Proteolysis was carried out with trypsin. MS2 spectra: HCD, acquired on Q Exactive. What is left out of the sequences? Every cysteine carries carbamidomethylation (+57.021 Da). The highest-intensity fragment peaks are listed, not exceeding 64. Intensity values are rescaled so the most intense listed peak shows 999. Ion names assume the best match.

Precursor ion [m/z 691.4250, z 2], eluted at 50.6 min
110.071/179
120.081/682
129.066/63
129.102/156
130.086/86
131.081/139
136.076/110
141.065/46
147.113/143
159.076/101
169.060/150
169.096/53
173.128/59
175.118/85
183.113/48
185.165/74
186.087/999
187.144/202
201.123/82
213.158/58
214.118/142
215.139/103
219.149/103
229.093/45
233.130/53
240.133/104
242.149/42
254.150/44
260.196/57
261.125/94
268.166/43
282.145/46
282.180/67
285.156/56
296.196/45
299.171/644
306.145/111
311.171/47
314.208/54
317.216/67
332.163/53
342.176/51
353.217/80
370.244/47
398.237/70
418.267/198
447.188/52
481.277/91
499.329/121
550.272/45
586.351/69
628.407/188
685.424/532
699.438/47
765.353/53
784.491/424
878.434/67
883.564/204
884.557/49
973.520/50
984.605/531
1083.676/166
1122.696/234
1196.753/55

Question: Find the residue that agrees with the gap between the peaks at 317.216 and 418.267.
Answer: That is a gap of 101.051, so it matches threonine (T) (residue mass 101.048).

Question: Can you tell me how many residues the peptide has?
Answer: 14 residues in total.

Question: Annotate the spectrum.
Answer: 147.113 (y(1) +K) | 260.196 (y(2) +L) | 317.216 (y(3) +G) | 418.267 (y(4) +T) | 628.407 (y(6) +PI) | 685.424 (y(7) +G) | 784.491 (y(8) +V) | 883.564 (y(9) +V) | 984.605 (y(10) +T) | 1083.676 (y(11) +V) | 1196.753 (y(12) +L) | 186.087 (b(2) +GQ) | 299.171 (b(3) +L) | 398.237 (b(4) +V) | 129.102 (y(1)-18) | 130.086 (y(1)-17) | 169.060 (b(2)-17) | 282.145 (b(3)-17) | 481.277 (b(5)-18) | 370.244 (a(4)) | 131.081 (internal-TG-28) | 141.065 (internal-TG-18) | 159.076 (internal-TG) | 173.128 (internal-VT-28) | 183.113 (internal-VT-18) | 185.165 (internal-LV-28) | 187.144 (internal-IT-28) | 201.123 (internal-VT) | 213.158 (internal-LV) | 215.139 (internal-IT) | 242.149 (internal-QL) | 254.150 (internal-VGP) | 268.166 (internal-GPI) | 296.196 (internal-LVT-18) | 314.208 (internal-LVT) | 353.217 (internal-VVGP)

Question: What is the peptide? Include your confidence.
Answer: GQLVTVVGPITGLK (near certain, 99%)

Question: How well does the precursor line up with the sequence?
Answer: Theoretical m/z 691.4243; mass error +1.0 ppm.

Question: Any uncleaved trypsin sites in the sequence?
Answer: None present.